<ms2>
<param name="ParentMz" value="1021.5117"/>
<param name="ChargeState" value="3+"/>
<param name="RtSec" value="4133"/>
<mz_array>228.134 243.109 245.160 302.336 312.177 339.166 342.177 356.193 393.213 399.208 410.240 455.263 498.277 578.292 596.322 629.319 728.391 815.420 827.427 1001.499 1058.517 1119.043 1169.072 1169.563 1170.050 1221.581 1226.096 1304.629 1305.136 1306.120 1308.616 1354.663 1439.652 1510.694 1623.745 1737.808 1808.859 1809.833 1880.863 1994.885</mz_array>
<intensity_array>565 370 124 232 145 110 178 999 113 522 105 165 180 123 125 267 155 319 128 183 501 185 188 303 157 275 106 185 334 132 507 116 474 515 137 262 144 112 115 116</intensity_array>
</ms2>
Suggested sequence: INQVGTITGAIDAANLAMSYGWSVMVSHR
Match confidence: firm, 99%
Lower-ranked matches: none
PTMs: none | Formula: C133H212N38O41S2 | Calculated monoisotopic mass: 3061.5114 Da | Mass error: +0.6 ppm | Share of listed intensity explained: 76% | Bond coverage: 18 of 28 | Protein match: phosphopyruvate hydratase (QR46_0277, A0A132P053) | Location: 362-390 | Protein's organism: Giardia duodenalis | Neutral mass: 3061.513 Da | Order not shown by the fragments: I1-N2, G5-I7, T8-A13, N15-L16, H28-R29
Peaks accounted for:
312.177  y2
399.208  y3
498.277  y4
629.319  y5
728.391  y6
815.420  y7
1001.499  y8
1058.517  y9
1221.581  y10
1308.616  y11
1439.652  y12
1510.694  y13
1737.808  y15
1808.859  y16
1169.072  y22 2+
1304.629  y25 2+
228.134  b2
356.193  b3
455.263  b4
339.166  b3-NH3
243.109  NQ internal
342.177  NQV internal
1305.136  y25 2+ isotope

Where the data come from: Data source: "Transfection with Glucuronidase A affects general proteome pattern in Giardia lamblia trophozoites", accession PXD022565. The sample is from Giardia duodenalis assemblage B. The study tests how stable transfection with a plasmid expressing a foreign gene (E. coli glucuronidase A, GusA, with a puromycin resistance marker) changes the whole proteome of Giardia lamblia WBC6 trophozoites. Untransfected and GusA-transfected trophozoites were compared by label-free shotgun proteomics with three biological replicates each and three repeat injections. Conditions of this sample: strain: WBC6; material: trophozoites; genotype: wild type (untransfected); medium: modified TYI-S-33. The digest was prepared with trypsin. Acquisition details: instrument Q Exactive HF, fragmentation HCD.